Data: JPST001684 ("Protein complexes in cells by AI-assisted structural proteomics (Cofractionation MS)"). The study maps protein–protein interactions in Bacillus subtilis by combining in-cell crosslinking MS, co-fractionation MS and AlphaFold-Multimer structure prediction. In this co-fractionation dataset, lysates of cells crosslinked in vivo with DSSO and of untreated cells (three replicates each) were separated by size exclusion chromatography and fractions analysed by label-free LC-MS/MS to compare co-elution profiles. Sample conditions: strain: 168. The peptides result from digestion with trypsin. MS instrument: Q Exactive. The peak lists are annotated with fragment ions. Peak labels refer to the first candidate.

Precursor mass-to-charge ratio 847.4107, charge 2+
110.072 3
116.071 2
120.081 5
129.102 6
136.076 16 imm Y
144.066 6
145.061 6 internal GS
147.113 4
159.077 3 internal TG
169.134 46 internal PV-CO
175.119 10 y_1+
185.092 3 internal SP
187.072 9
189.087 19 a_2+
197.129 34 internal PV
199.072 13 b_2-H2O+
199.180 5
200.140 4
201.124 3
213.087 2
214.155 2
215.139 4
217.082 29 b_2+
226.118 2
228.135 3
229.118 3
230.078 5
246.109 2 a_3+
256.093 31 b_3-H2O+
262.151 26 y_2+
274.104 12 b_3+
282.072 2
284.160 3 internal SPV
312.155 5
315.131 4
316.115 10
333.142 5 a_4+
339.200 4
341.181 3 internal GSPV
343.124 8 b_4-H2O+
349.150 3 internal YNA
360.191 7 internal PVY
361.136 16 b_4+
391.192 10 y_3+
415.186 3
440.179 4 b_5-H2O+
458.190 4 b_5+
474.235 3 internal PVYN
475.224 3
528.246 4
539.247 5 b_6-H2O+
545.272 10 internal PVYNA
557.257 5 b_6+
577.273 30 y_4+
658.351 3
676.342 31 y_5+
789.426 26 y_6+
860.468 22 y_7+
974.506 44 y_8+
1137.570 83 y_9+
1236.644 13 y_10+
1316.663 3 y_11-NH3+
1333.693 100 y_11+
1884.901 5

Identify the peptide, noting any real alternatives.
1) DTGSPVYNAIVWQ[Deamidated]SR 99%